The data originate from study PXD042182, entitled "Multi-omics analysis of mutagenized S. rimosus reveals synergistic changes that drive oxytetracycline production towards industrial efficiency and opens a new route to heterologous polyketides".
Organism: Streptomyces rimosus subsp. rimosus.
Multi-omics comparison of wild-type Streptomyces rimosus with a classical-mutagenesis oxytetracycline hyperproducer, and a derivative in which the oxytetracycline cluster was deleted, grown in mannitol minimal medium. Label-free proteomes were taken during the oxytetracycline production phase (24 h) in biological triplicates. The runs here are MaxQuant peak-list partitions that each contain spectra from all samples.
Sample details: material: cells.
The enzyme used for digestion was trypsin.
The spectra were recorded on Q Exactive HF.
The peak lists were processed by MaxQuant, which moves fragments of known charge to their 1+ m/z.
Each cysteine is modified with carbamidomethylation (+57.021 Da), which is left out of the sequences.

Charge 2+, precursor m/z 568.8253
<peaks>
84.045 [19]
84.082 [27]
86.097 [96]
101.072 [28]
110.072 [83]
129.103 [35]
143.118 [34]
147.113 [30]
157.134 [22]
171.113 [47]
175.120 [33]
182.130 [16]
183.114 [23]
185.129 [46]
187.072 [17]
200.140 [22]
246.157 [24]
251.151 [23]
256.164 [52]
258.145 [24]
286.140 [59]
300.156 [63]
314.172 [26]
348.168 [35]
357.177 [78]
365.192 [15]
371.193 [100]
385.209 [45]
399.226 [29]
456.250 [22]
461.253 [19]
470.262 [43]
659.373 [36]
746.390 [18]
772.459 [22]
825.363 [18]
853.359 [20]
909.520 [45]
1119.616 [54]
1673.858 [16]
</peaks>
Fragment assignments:
ion	m/z
y1+ +K	147.11
y6+	659.37
y7+ +L	772.46
y8+ +H	909.52
b3+ +QVH	365.19
y1-H2O+	129.10
y2-NH3+	258.15
b3-NH3+	348.17
b4-NH3+	461.25
b7-NH3+	746.39
a1+	101.07
a2+	200.14
int(VGE)	286.14
int(EVQ)	357.18
int(VGEV)	385.21
int(LVGE)	399.23
E-H2O immonium	84.05
K-NH3 immonium	84.08
L/I immonium	86.10
H immonium	110.07
Potential peptides:
1) QVHLVGEVQK | 90%
Formula: C50H85N15O15
Theoretical neutral mass: 1135.6350 Da
Mass error: +1.0 ppm
Matched intensity: 52%
Bond coverage: 4 of 9
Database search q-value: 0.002
Protein: DNA-directed RNA polymerase subunit beta' (rpoC, A0ABY3Z3N9)
Measured neutral mass: 1135.636 Da
Peptide ends: one end was not made by the enzyme
Residues the ladder does not order: Q1-V2, V5-Q9